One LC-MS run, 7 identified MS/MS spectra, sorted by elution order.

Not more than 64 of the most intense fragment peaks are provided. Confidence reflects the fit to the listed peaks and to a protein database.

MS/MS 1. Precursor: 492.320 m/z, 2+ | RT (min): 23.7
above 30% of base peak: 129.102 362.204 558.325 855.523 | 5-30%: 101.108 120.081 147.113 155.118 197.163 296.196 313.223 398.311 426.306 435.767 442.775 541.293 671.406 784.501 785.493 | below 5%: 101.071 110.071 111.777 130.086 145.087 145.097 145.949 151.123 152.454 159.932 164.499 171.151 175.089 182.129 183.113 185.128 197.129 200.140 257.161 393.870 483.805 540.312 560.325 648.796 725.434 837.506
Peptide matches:
#1 KALIPVSQK, probability 0.99
What each peak is:
y5: 558.325
y1-H2O: 129.102
y8: 855.523
y3: 362.204
y7: 784.501
y6: 671.406
b4: 426.306
y1: 147.113
a4: 398.311
a1: 101.108
b3: 313.223
b3-NH3: 296.196
y5-NH3: 541.293
b2-H2O: 182.129
imm. Q: 101.071
b2-NH3: 183.113
b8: 837.506
y5-H2O: 540.312
precursor-NH3++: 483.805
b2: 200.140
y1-NH3: 130.086
int PV: 197.129
y2-H2O: 257.161
int AL: 185.128

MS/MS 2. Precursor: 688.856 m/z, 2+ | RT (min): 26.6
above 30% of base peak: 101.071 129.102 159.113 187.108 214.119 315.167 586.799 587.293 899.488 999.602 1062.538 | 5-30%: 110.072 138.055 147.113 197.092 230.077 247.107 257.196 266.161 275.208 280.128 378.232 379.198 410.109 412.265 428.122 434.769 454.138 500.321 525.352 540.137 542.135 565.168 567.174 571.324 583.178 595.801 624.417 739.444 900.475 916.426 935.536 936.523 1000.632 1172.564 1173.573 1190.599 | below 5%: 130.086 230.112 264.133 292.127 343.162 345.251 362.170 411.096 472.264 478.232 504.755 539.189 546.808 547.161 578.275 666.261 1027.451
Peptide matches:
#1 SVQYC[Carbamidomethyl]DVLHKK, probability 0.99
What each peak is:
a2: 159.113
y8: 1062.538
y9-NH3++: 587.293
imm. Q: 101.071
b2: 187.108
y1-H2O: 129.102
y7: 899.488
b3: 315.167
y9-H2O++: 586.799
y9-NH3: 1173.573
y3: 412.265
y1: 147.113
y9++: 595.801
y9: 1190.599
y2: 275.208
int HK: 266.161
y6: 739.444
y4: 525.352
imm. H: 110.072
y5: 624.417
y2-H2O: 257.196
b4: 478.232
int QY-CO: 264.133
int QY: 292.127
y1-NH3: 130.086

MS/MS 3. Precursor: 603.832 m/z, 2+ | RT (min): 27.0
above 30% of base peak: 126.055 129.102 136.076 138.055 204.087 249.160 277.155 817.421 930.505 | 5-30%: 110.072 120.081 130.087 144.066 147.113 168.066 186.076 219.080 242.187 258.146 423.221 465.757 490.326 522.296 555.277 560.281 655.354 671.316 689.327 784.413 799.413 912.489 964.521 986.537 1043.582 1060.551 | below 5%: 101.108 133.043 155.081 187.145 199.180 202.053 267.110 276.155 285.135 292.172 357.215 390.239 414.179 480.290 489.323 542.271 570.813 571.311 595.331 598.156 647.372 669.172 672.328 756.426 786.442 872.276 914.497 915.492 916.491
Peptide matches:
#1 YIIKEHFEK, probability 0.99
What each peak is:
a2: 249.160
imm. Y: 136.076
y1-H2O: 129.102
y7: 930.505
y6: 817.421
b2: 277.155
y1: 147.113
y7++: 465.757
y5: 689.327
y1-NH3: 130.087
y4: 560.281
y8++: 522.296
y5-H2O: 671.316
imm. F: 120.081
y2-H2O: 258.146
imm. H: 110.072
y3: 423.221
y7-H2O: 912.489
b8: 1060.551
y8: 1043.582
int IK: 242.187
y6-H2O: 799.413
b5: 647.372
y2: 276.155
int EHF: 414.179
y4-H2O: 542.271
int HF: 285.135
imm. K: 101.108
b3: 390.239
int EH: 267.110

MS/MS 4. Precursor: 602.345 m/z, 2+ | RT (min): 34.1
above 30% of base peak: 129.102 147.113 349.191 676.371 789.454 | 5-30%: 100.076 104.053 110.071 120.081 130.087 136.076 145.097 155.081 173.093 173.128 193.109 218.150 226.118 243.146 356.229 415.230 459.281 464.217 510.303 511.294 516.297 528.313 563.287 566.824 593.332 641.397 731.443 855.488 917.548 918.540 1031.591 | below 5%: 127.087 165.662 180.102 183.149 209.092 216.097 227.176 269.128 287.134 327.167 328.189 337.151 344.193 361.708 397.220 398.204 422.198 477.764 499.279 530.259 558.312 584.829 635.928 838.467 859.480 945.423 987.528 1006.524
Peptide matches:
#1 ATNKILVDMAK, probability 0.99
What each peak is:
y1-H2O: 129.102
y6: 676.371
y7: 789.454
y1: 147.113
y3: 349.191
y1-NH3: 130.087
b5: 528.313
y8: 917.548
y4: 464.217
int NK: 243.146
y2: 218.150
y5: 563.287
b2: 173.093
precursor-H2O++: 593.332
b8: 855.488
y10++: 566.824
y9++: 516.297
imm. M: 104.053
b4: 415.230
a2: 145.097
y9: 1031.591
b2-H2O: 155.081
int NKI: 356.229
b5-H2O: 510.303
y8++: 459.281
b6: 641.397
b4-NH3: 398.204
b8-NH3: 838.467
int TN: 216.097
b3-H2O: 269.128
b4-H2O: 397.220
y10-NH3++: 558.312
int LVD: 328.189
b3: 287.134
int TNK: 344.193
int IL: 227.176

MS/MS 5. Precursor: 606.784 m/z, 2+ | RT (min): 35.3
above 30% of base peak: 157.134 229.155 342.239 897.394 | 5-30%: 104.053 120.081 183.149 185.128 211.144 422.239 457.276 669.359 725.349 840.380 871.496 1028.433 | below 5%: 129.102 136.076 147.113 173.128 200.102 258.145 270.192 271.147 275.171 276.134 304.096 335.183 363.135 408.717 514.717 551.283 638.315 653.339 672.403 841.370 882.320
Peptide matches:
#1 AIMGN[Deamidated]SSEFQK, probability 0.99
What each peak is:
a2: 157.134
y8: 897.394
y9: 1028.433
b2: 185.128
imm. M: 104.053
imm. F: 120.081
y6: 725.349
y3: 422.239
y7: 840.380
y1-H2O: 129.102
y5: 638.315
y2: 275.171
y2-NH3: 258.145
y1: 147.113
int MGN[Deamidated]: 304.096
y4: 551.283
int FQ: 276.134
y9++: 514.717

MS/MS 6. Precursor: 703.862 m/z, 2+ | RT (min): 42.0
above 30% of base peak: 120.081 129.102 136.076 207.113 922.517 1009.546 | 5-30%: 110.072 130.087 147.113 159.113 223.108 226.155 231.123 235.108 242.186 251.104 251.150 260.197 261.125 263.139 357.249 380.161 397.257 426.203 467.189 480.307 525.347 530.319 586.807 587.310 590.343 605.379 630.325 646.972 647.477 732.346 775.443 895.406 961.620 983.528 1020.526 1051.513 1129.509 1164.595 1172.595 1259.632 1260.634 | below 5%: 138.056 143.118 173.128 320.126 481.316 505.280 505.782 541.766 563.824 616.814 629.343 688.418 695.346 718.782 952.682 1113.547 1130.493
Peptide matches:
#1 FSYSFSYKHLK, probability 0.99
What each peak is:
imm. Y: 136.076
imm. F: 120.081
y1-H2O: 129.102
y8: 1009.546
a2: 207.113
y7: 922.517
y3: 397.257
y6: 775.443
b2: 235.108
y1: 147.113
imm. H: 110.072
int HL: 251.150
y9: 1172.595
y10++: 630.325
int SY-CO: 223.108
y1-NH3: 130.087
y9++ isotope: 587.310
b3-H2O: 380.161
y9++: 586.807
int SY: 251.104
b9-H2O: 1129.509
y10 isotope: 1260.634
y10: 1259.632
y2: 260.197
y4: 525.347
b4-H2O: 467.189
y2-H2O: 242.186
b9-NH3: 1130.493
y8++ isotope: 505.782
precursor-NH3++: 695.346
y8++: 505.280
y5: 688.418

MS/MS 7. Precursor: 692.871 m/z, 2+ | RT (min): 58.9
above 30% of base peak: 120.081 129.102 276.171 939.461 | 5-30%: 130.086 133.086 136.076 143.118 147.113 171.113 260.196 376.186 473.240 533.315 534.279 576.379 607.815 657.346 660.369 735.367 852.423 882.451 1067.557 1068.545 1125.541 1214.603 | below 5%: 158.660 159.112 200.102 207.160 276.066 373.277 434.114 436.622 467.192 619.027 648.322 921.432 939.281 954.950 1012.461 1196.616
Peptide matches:
#1 AVFKGFSDC[Carbamidomethyl]LLK, probability 0.99
What each peak is:
y1-H2O: 129.102
y8: 939.461
imm. F: 120.081
int FK: 276.171
a2: 143.118
y10++: 607.815
y9: 1067.557
y9++: 534.279
b2: 171.113
y10: 1214.603
y1: 147.113
y2: 260.196
y6: 735.367
y4: 533.315
y1-NH3: 130.086
b10: 1125.541
y7: 882.451
b8: 852.423
y11++: 657.346
b9: 1012.461
y10-H2O: 1196.616
y8-H2O: 921.432
y3: 373.277
int DC[Carbamidomethyl]: 276.066

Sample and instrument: The analysed material came from Homo sapiens. Conditions of this sample: strain: SUP-B15; material: cells; extract: HLA class I bound peptides (immunoprecipitation); method: Q Exactive. Acquired with HCD fragmentation.